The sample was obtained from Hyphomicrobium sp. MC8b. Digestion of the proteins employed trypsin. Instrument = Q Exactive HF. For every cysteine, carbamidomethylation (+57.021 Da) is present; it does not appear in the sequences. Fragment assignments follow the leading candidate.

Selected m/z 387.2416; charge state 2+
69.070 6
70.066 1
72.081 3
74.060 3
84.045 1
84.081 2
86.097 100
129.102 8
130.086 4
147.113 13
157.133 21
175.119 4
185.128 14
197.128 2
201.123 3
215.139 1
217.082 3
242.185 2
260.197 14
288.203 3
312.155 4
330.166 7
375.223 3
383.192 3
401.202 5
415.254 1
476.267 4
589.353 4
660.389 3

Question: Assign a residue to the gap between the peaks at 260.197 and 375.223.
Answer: Gap of 115.026 observed, consistent with residue mass 115.027 for aspartate (D).

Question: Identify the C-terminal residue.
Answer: Lysine, symbol K.

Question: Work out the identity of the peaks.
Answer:
m/z 147.11: y1 +K
m/z 260.20: y2 +I
m/z 375.22: y3 +D
m/z 476.27: y4 +T
m/z 589.35: y5 +L
m/z 660.39: y6 +A
m/z 185.13: b2 +IA
m/z 129.10: y1-18
m/z 130.09: y1-17
m/z 242.19: y2-18
m/z 157.13: a2
m/z 197.13: int LT-18
m/z 215.14: int LT
m/z 217.08: int TD
m/z 312.16: int LTD-18
m/z 330.17: int LTD
m/z 401.20: int ALTD
m/z 74.06: imm(T)
m/z 84.08: imm(K-17)
m/z 86.10: imm(L/I)

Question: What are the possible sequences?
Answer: IALTDIK
Match probability: 0.99

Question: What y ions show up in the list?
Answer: y1, y2, y3, y4, y5 and y6.

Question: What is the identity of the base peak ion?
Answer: At m/z 86.097: imm(L/I), corresponding to the immonium ion of leucine or isoleucine.

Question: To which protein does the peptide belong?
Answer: Aconitate hydratase (SAMN04488557_3272, A0A1I7NSK1, Hyphomicrobium facile), residues 393 to 399.